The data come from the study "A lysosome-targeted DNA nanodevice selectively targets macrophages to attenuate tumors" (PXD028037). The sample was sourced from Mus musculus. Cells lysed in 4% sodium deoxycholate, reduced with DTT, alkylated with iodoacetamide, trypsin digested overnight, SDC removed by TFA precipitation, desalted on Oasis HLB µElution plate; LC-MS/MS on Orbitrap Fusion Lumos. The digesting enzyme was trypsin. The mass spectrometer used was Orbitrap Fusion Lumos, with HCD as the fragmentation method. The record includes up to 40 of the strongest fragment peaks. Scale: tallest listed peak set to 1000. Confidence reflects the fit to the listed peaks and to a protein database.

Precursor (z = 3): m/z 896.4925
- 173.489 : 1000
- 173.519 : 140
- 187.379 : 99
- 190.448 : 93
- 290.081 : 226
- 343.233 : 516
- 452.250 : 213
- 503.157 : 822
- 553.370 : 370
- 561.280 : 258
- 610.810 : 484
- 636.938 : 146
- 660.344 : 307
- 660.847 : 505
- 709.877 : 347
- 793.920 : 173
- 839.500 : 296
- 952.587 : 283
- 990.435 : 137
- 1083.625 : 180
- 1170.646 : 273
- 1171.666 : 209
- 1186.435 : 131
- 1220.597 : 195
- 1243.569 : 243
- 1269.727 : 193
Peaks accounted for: 290.081: b(2), 343.233: y(3), 553.370: y(5), 561.280: b(10)²⁺, 610.810: b(11)²⁺, 660.344: b(12)²⁺, 709.877: b(13)²⁺, 793.920: b(15)-H2O²⁺, 839.500: y(8), 952.587: y(9), 990.435: b(9)-H2O, 1083.625: y(10), 1170.646: y(11), 1220.597: b(11), 1269.727: y(12)
First choice: EC(cam)PPGRPDVLVVVVSMLNTAPLPVK
Confidence in the match: 0.90
PTMs: carbamidomethylation on C2 | Chemical formula: C120H203N31O34S2 | Monoisotopic mass: 2686.4550 Da | Matched intensity: 54% | Backbone bonds with an ion: 11 of 24 | Organism: Mus musculus | Residues whose order the peaks leave open: E1-C2, P3-L10, N18-A20, P21-L22, P23-K25